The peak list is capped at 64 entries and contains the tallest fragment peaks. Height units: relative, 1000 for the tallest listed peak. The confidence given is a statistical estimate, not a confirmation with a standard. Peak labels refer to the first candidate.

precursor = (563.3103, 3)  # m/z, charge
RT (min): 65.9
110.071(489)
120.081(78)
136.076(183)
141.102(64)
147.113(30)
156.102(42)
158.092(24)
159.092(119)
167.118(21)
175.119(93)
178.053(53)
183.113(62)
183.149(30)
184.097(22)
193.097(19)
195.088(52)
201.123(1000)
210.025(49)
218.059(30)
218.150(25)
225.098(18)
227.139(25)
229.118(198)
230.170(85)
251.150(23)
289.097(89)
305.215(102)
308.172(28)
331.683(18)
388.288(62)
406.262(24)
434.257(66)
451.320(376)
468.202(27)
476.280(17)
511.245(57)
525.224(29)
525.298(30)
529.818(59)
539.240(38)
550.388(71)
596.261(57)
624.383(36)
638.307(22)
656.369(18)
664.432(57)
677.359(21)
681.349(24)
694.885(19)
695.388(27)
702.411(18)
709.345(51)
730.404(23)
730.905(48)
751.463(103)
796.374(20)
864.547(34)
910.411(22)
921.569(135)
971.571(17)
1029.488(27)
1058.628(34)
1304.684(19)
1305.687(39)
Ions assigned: {"y1 +K[+304.2071]": 451.320, "y2 +V": 550.388, "y3 +N": 664.432, "y4 +S": 751.463, "y5 +L": 864.547, "y6 +G": 921.569, "y7 +H": 1058.628, "y7²⁺": 529.818, "y10²⁺ +GC[+57.0215]I": 694.885, "y11²⁺ +A": 730.404, "b2 +DL": 229.118, "a2": 201.123, "internal HG": 195.088, "internal GC[+57.0215]": 218.059, "internal IH": 251.150, "internal AGC[+57.0215]": 289.097, "internal IHG": 308.172, "internal GC[+57.0215]IH": 468.202, "imm H": 110.071, "intact tag": 305.215, "y10²⁺+i": 695.388}
Proposed sequence: DLAGC[+57.0215]IHGLSNVK[+304.2071], 0.99
Modifications: carbamidomethylation on C5 and a TMTpro tag on K13 | Theoretical neutral mass: 1686.9048 Da | Mass error: +2.5 ppm | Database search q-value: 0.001 | Protein match: Isocitrate dehydrogenase [NADP], mitochondrial (Idh2, P54071) | Position in protein: 414-426 | Organism: Mus musculus | Order not shown by the fragments: D1-L2, G4-I6

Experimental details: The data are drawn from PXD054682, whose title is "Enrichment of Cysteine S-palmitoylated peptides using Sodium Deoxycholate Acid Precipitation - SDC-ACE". Species listed for the study: Acyrthosiphon pisum and Mus musculus. Proteolysis was carried out with trypsin. Spectra were acquired by HCD fragmentation.